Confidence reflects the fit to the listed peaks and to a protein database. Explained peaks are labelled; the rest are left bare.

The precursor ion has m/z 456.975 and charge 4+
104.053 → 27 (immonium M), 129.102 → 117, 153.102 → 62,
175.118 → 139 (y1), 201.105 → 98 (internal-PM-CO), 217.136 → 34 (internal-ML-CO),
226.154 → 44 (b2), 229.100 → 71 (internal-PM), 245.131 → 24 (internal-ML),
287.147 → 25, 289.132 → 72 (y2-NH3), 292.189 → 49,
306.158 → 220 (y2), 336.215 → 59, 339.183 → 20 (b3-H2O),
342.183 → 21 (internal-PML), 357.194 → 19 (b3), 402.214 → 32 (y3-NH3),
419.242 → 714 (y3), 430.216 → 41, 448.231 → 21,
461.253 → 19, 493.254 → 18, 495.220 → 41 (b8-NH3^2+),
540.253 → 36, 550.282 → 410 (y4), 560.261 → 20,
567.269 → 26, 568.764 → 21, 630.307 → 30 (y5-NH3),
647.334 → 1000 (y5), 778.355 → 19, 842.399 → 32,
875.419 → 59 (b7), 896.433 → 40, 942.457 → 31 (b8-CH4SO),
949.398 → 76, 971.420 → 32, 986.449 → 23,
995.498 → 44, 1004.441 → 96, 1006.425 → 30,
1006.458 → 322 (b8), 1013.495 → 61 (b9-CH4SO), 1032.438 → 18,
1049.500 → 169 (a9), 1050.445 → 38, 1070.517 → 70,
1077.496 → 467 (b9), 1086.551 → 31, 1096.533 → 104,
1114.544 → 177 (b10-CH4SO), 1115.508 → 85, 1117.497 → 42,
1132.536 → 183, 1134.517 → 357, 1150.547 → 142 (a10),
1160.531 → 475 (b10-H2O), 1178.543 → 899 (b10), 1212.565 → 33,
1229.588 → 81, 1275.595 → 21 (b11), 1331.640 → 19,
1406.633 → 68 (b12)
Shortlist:
- KPMSQM[Oxidation]RMATPMLMR, probability 0.50
- KPMSQMRM[Oxidation]ATPMLMR, probability 0.45

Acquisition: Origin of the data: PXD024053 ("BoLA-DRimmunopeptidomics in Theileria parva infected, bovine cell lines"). The sample is from Bos taurus. Digestion enzyme: none used.